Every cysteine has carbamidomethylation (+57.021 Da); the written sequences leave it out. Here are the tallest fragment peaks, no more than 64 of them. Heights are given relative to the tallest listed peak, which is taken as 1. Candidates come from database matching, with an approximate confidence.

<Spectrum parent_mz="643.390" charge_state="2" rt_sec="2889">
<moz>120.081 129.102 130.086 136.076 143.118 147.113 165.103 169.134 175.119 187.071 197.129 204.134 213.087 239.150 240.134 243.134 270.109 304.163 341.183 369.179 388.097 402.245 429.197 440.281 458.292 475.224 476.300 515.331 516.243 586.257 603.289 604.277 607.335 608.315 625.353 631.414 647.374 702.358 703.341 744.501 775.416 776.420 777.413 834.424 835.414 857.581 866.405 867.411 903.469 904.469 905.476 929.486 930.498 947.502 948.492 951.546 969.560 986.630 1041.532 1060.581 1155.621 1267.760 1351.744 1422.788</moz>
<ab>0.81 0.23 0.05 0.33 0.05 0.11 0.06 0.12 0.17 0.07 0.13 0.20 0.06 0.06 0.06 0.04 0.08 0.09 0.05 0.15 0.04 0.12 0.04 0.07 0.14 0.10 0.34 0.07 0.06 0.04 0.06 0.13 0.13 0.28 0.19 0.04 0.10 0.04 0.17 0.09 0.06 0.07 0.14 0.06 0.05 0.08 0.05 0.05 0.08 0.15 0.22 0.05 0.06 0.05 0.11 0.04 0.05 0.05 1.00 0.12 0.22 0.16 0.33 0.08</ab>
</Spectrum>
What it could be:
1) EGLELLK(+14.02)TAIGK [0.40]
Precursor neutral mass: 1284.765 Da
Labelled peaks:
- 147.113: y1
- 204.134: y2
- 631.414: y6
- 744.501: y7
- 857.581: y8
- 986.630: y9
- 187.071: b2
- 429.197: b4
- 969.560: b9
- 129.102: y1-H2O
- 130.086: y1-NH3
- 951.546: b9-H2O

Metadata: The sample under study is from Homo sapiens. Sample details: material: laser-microdissected glomeruli (FFPE kidney biopsy). Digestion of the proteins employed trypsin.